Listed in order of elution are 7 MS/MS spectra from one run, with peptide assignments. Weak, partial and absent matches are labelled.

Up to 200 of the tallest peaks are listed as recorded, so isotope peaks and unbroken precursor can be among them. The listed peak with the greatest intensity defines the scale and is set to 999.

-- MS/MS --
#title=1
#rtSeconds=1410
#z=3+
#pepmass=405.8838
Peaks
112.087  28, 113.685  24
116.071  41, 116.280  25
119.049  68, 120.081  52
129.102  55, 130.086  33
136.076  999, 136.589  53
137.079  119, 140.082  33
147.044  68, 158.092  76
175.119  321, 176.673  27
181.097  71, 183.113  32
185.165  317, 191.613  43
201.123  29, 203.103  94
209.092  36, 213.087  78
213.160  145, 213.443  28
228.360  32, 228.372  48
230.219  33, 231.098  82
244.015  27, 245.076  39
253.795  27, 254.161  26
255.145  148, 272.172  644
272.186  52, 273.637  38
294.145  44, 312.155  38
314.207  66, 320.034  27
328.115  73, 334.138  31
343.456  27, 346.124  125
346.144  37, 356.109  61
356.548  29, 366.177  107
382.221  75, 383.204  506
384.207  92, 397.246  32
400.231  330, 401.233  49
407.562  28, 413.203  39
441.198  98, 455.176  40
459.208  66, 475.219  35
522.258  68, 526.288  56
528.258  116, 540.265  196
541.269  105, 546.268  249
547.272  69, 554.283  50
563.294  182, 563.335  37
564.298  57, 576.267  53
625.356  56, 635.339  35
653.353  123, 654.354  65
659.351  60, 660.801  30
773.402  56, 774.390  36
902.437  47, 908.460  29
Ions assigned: 175.119 y1 +R; 272.172 y2 +P; 136.589 y2^2; 400.231 y3 +Q; 563.294 y4 +Y; 773.402 y6 +D(-18.01)I; 902.437 y7 +E; 213.160 b2 +VL; 314.207 b3 +T; 540.265 b5 +ED(-18.01); 653.353 b6 +I; 158.092 y1-17; 254.161 y2-18; 255.145 y2-17; 382.221 y3-18; 383.204 y3-17; 546.268 y4-17; 273.637 y4-17^2; 659.351 y5-17; 522.258 b5-18; 635.339 b6-18; 185.165 a2; 625.356 a6; 203.103 int(TE-28); 213.087 int(TE-18); 231.098 int(TE); 328.115 int(TED(-18.01)); 441.198 int(LTED(-18.01)); 112.087 imm. R-17; 136.076 imm. Y; 137.079 imm. Y isotope; 384.207 y3-17 isotope; 401.233 y3 isotope; 541.269 b5 isotope; 547.272 y4-17 isotope; 564.298 y4 isotope; 654.354 b6 isotope
Proposed peptide: VLTED(-18.01)IYQPR [65%] / VLTE(-18.01)DIYQPR [25%]
Same sequence; the site is what is uncertain.
Precursor neutral mass: 1214.630 Da

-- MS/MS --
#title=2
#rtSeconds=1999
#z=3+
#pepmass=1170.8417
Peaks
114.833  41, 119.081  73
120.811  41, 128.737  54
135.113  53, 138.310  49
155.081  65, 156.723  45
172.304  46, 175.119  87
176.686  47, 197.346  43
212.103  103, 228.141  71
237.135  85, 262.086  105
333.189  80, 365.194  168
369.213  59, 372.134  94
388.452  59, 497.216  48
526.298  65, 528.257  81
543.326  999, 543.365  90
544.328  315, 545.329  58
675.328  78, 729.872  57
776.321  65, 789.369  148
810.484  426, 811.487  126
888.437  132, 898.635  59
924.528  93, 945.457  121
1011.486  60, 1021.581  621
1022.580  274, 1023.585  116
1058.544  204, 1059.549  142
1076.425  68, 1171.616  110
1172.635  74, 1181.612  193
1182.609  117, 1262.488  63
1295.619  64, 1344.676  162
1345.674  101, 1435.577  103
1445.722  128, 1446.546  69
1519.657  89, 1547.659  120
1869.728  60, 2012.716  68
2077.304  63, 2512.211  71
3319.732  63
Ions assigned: 175.119 y1 +R; 333.189 y3 +GT; 543.326 y5 +PL; 810.484 y8 +PGI; 924.528 y9 +N; 1021.581 y10 +P; 1181.612 y11 +C(+57.02); 1344.676 y12 +Y; 1445.722 y13 +T; 262.086 b2 +TC(+57.02); 1076.425 b9; 1262.488 b11 +GE; 1547.659 b14 +TAI; 526.298 y5-17; 372.134 b3-18; 1519.657 a14; 155.081 int(PG); 212.103 int(PN); 369.213 int(PLGT); 544.328 y5 isotope; 545.329 y5 2nd isotope; 811.487 y8 isotope; 1022.580 y10 isotope; 1023.585 y10 2nd isotope; 1182.609 y11 isotope; 1345.674 y12 isotope
Proposed peptide: TC(+57.02)QGN(+0.98)GRWDGETAIC(+57.02)DDGATYC(+57.02)PNPGIPLGTR [85%]
Chemical formula: C144H220N44O53S3; Theoretical neutral mass: 3509.5035 Da; Precursor neutral mass: 3509.503 Da

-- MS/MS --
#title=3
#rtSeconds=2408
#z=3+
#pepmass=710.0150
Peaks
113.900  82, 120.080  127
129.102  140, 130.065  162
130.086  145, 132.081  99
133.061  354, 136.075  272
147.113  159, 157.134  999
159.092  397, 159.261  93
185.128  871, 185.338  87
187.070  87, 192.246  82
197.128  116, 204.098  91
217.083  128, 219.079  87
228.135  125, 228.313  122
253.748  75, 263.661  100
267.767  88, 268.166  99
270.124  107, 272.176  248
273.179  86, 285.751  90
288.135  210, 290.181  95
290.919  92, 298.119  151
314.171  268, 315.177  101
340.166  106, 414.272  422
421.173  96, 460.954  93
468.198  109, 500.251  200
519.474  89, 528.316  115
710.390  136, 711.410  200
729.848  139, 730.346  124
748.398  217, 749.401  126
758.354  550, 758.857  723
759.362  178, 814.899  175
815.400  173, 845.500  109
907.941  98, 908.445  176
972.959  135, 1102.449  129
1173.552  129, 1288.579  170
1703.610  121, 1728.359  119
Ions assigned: 147.113 y1 +K; 414.272 y4 +PGL; 528.316 y5 +N; 748.398 y7 +GY; 1288.579 y13; 729.848 y15^2 +GI; 758.354 y16^2 +G; 814.899 y17^2 +L; 907.941 y18^2 +W; 185.128 b2 +AL; 314.171 b3 +E; 500.251 b4 +W; 129.102 y1-18; 130.086 y1-17; 157.134 a2; 228.135 int(LGG); 268.166 int(PGL); 136.075 imm. Y; 159.092 imm. W; 315.177 b3 isotope; 730.346 y15^2 isotope; 749.401 y7 isotope; 758.857 y16^2 isotope; 759.362 y16^2 2nd isotope; 815.400 y17^2 isotope; 908.445 y18^2 isotope
Proposed peptide: ALEWLGGIDTGGSTGYNPGLK with a sodium ion in place of a proton (+21.982 Da) (unlocalised) [90%]
Precursor neutral mass: 2127.023 Da

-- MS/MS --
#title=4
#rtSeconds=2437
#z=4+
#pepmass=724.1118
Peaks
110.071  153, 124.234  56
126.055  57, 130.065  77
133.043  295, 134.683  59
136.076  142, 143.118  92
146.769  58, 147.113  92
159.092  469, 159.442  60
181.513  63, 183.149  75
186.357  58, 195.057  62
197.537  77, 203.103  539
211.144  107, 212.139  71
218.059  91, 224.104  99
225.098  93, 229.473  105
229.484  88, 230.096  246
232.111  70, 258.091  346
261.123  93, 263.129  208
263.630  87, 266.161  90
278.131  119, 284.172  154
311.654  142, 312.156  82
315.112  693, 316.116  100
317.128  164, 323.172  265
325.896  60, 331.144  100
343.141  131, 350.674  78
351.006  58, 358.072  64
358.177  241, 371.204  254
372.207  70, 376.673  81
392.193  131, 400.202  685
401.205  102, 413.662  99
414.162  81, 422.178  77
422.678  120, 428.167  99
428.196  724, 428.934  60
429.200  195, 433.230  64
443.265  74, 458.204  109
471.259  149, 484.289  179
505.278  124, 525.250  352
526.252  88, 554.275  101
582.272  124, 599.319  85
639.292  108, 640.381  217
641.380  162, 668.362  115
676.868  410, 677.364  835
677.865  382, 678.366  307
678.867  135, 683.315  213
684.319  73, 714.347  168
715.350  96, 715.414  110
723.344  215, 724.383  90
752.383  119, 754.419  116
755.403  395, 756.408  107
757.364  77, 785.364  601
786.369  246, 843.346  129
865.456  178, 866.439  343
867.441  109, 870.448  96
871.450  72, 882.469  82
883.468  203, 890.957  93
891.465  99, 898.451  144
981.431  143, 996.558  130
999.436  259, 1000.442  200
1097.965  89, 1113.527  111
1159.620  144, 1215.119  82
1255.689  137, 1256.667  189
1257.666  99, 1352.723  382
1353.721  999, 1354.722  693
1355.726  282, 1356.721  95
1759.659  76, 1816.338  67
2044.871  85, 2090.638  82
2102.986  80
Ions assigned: 147.113 y1 +K; 284.172 y2 +H; 371.204 y3 +S; 484.289 y4 +I; 640.381 y6 +GV; 755.403 y7 +N(+0.98); 883.468 y8 +Q; 996.558 y9 +I; 1159.620 y10 +Y; 1256.667 y11 +P; 1353.721 y12 +P; 677.364 y12^2; 890.957 y16^2; 458.204 b4; 683.315 b6 +PQ; 843.346 b7 +C(+57.02); 999.436 b9 +VG; 266.161 y2-18; 865.456 y8-18; 866.439 y8-17; 433.230 y8-18^2; 668.362 y12-18^2; 343.141 b3-18; 981.431 b9-18; 315.112 int(PC(+57.02)G); 317.128 int(C(+57.02)VG); 323.172 int(PPQ); 331.144 int(C(+57.02)GL); 358.177 int(PPY); 428.196 int(GLPC(+57.02)); 471.259 int(LPPY); 525.250 int(PC(+57.02)GLP); 582.272 int(PPQC(+57.02)V); 599.319 int(PPYIQ); 639.292 int(PPQC(+57.02)VG); 714.347 int(PPYIQN(+0.98)); 110.071 imm. H; 133.043 imm. C(cam); 136.076 imm. Y; 159.092 imm. W; 316.116 int(PC(+57.02)G) isotope; 372.207 y3 isotope; 429.200 int(GLPC(+57.02)) isotope; 526.252 int(PC(+57.02)GLP) isotope; 641.380 y6 isotope; 677.865 y12^2 isotope; 678.366 y12^2 2nd isotope; 678.867 y12^2 3rd isotope; 684.319 b6 isotope; 715.350 int(PPYIQN(+0.98)) isotope; 756.408 y7 isotope; 867.441 y8-17 isotope; 891.465 y16^2 isotope; 1000.442 b9 isotope; 1257.666 y11 isotope; 1354.722 y12 isotope; 1355.726 y12 2nd isotope; 1356.721 y12 3rd isotope
Proposed peptide: WSSPPQC(+57.02)VGLPC(+57.02)GLPPYIQN(+0.98)GVISHK at M+1 [90%]
Chemical formula: C130H198N34O37S2; Theoretical neutral mass: 2891.4099 Da; Precursor neutral mass: 2892.418 Da (M+1 peak)

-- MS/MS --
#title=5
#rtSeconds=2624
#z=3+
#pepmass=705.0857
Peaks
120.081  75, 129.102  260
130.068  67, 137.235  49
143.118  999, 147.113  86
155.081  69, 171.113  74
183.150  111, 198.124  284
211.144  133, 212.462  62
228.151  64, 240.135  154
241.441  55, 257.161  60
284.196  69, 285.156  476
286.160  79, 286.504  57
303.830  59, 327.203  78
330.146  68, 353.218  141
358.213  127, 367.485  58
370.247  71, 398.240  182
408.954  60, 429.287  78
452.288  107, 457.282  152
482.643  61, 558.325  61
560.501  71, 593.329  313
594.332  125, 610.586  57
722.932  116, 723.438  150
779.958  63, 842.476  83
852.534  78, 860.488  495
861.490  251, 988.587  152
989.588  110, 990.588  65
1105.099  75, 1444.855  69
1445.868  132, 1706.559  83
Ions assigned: 147.113 y1 +K; 593.329 y5; 860.488 y8 +PGI; 988.587 y9 +K; 1444.855 y13; 722.932 y13^2; 171.113 b1 +(+57.02)-L; 285.156 b2 +N; 398.240 b3 +L; 129.102 y1-18; 842.476 y8-18; 143.118 a1; 257.161 a2; 370.247 a3; 155.081 int(PG); 183.150 int(PL-28); 211.144 int(PL); 284.196 int(LVA); 327.203 int(NLV); 358.213 int(PLF); 457.282 int(PLFV); 120.081 imm. F; 286.160 b2 isotope; 594.332 y5 isotope; 723.438 y13^2 isotope; 861.490 y8 isotope; 989.588 y9 isotope; 990.588 y9 2nd isotope
Proposed peptide: (+57.02)-LNLVATPLFVKPGIPYSVK [40%]
Precursor neutral mass: 2112.235 Da

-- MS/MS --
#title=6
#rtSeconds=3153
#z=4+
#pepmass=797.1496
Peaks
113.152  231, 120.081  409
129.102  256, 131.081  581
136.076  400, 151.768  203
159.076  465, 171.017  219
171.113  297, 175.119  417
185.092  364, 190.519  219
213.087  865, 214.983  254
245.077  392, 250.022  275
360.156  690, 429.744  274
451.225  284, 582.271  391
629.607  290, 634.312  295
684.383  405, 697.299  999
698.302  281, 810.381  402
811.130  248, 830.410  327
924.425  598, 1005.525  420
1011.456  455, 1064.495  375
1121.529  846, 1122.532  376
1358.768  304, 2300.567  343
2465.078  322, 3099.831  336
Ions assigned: 175.119 y1 +R; 582.271 y4 +MEF; 697.299 y5 +D; 810.381 y6 +L; 924.425 y7 +N; 1011.456 y8 +S; 159.076 b2 +SA; 131.081 a2; 360.156 int(LDM); 120.081 imm. F; 136.076 imm. Y; 698.302 y5 isotope
Proposed peptide: SAVDELVGIDYSLLKDPVASTSNLDMEFR at M+1 [90%]
Chemical formula: C139H222N34O49S; Theoretical neutral mass: 3183.5646 Da; Precursor neutral mass: 3184.569 Da (M+1 peak)

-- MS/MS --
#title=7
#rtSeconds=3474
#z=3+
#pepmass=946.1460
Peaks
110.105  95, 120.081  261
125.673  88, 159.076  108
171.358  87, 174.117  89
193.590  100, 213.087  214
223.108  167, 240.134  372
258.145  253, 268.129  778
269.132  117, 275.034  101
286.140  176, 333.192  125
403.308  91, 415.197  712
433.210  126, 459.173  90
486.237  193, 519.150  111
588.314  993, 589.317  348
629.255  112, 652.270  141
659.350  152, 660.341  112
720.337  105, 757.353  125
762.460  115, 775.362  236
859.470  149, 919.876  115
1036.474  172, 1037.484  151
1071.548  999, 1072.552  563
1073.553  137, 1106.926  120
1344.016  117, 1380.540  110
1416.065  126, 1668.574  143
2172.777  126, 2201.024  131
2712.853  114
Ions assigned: 333.192 y2 +WK; 588.314 y5 +PGT; 659.350 y6 +A; 859.470 y8 +IS; 1071.548 y10 +PD; 286.140 b2 +E(+57.02)V; 433.210 b3 +F; 775.362 b7; 268.129 b2-18; 415.197 b3-18; 486.237 b4-18; 757.353 b7-18; 159.076 a1; 258.145 a2; 213.087 int(PD); 120.081 imm. F; 269.132 b2-18 isotope; 589.317 y5 isotope; 1072.552 y10 isotope; 1073.553 y10 2nd isotope
Proposed peptide: E(+57.02)VFAPSSIFQDNFLIPDISAPGTWK [25%] / (+57.02)-EVFAPSSIFQDNFLIPDISAPGTWK [10%]
Same sequence; the site is what is uncertain.
Precursor neutral mass: 2835.416 Da

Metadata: The proteins had been digested by trypsin. These spectra were measured on Q Exactive.